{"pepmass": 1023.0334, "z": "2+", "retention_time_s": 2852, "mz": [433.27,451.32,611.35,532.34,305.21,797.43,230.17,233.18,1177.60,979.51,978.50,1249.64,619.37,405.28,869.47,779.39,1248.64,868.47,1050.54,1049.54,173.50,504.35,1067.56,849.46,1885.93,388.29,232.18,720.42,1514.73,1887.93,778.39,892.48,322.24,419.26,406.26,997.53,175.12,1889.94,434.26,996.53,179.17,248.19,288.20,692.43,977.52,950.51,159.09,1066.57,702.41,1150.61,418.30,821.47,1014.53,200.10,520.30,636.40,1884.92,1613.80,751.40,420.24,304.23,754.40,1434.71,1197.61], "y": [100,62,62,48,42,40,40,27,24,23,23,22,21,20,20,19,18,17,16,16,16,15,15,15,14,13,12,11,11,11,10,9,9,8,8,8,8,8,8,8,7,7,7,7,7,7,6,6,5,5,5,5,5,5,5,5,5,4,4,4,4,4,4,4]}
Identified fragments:
ion	m/z
y1	451.32
y2	611.35
y3	797.43
y4	868.47
y5	996.53
y6	1067.56
b1	433.27
b2	532.34
b3	619.37
b4	720.42
b5	849.46
b6	978.50
b7	1049.54
b8	1177.60
b9	1248.64
b10	1434.71
y5-NH3	979.51
y6-NH3	1050.54
b4-H2O	702.41
a1	405.28
a2	504.35
a4	692.43
a5	821.47
a6	950.51
parent-NH3++	1014.53
internal-AQ	200.10
W immonium	159.09
tag ion	305.21
y5 isotope	997.53
b9 isotope	1249.64
Putative peptide: [TMTpro]-QVSTEEAQAWC[Carbamidomethyl]K[TMTpro]
Confidence: very high, 99%
Formula: C76[13C]14H143N19[15N]4O28S | Calculated monoisotopic mass: 2044.0545 Da | Mass error: -1.1 ppm | Protein match: Ras-related protein Rab-9A (Rab9a, Q99P75) | Residues: 132-143 | Protein's organism: Rattus norvegicus | Order taken from the database: none

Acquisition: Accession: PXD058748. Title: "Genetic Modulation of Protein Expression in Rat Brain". Sample from Rattus norvegicus. Conditions of this sample: material: whole brain. For digestion, trypsin was used. The measurements used Orbitrap Fusion as the mass spectrometer and HCD for fragmentation.